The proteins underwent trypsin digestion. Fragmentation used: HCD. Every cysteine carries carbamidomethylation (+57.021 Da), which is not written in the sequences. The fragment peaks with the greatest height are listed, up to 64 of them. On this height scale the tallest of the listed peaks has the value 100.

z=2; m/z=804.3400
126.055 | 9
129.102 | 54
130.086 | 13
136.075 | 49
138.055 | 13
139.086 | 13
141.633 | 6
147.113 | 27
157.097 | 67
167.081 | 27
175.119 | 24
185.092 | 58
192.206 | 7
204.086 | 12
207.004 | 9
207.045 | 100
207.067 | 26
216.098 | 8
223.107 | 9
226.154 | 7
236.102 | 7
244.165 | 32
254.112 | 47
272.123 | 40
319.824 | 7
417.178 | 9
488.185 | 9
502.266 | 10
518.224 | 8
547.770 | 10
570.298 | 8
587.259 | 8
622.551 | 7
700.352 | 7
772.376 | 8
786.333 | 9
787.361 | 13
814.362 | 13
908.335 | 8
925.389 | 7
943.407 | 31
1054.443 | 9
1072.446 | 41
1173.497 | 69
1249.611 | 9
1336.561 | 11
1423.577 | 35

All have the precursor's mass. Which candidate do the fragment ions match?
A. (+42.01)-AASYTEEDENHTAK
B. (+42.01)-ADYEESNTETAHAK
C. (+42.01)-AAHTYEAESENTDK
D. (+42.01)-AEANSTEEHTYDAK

Candidate A.

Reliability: secure
Peak identities:
1173.50: y10
157.10: a2
185.09: b2
129.10: y1-H2O
136.08: Imm-Y
254.11: b3-H2O
1072.45: y9
272.12: b3
1423.58: y12
943.41: y8
167.08: b2-H2O
147.11: y1
814.36: y7
130.09: y1-NH3
1336.56: y11
417.18: b4-H2O
1054.44: y9-H2O
570.30: y5
587.26: y10++
518.22: b5-H2O
925.39: y8-H2O